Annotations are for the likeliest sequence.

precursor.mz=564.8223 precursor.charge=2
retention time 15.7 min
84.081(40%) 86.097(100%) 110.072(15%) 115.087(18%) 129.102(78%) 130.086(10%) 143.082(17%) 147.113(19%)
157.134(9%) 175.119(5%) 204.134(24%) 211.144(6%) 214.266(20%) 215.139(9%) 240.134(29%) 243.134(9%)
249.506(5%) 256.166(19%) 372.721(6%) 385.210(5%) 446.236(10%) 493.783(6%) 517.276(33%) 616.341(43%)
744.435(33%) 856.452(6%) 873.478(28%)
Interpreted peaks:
imm. K-NH3: 84.081
imm. L/I: 86.097
a2: 115.087
y1-H2O: 129.102
y1-NH3: 130.086
b2: 143.082
y1: 147.113
y2: 204.134
int IE-CO: 215.139
int IE: 243.134
b3: 256.166
y7++: 372.721
b4: 385.210
y4: 446.236
y9++: 493.783
y5: 517.276
y6: 616.341
y7: 744.435
y8-NH3: 856.452
y8: 873.478
Putative IDs:
1. AAIEKVANQGK | 0.99
Chemical formula: C48H85N15O16
Calculated monoisotopic mass: 1127.6299 Da
Precursor error: +0.2 ppm
Explained intensity: 85%
Cleavages seen: 8 of 10
Source protein: Phosphoglycerate mutase (DPMN_164016, A0A9D4ESX3)
Location: 239-249
Taxon: Dreissena polymorpha
Neutral mass: 1127.630 Da

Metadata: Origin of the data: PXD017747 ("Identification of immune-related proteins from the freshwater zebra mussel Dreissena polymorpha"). Source organism: Dreissena polymorpha. The protein sample was treated with trypsin for digestion. Instrument = Q Exactive HF.